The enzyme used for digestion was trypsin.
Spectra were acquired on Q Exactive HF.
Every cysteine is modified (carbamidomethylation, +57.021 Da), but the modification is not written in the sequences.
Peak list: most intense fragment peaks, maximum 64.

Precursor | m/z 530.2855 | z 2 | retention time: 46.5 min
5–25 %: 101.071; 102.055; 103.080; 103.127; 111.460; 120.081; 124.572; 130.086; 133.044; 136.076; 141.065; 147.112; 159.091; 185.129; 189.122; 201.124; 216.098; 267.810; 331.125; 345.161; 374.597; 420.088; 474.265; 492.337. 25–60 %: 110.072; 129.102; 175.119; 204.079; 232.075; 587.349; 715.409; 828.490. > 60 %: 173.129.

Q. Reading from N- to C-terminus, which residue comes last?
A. Residue: arginine (R).

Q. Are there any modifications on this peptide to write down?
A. No, nothing to report.

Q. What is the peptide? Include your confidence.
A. CALQLALDR - 0.99

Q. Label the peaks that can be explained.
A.
* 175.119 = y1
* 474.265 = y4
* 587.349 = y5
* 715.409 = y6
* 828.490 = y7
* 232.075 = b2
* 345.161 = b3
* 133.044 = a1
* 204.079 = a2
* 185.129 = int(AL)
* 101.071 = imm(Q)

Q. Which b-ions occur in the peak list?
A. b2 and b3.

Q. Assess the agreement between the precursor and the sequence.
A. Calc. m/z 530.2844, error +2.1 ppm.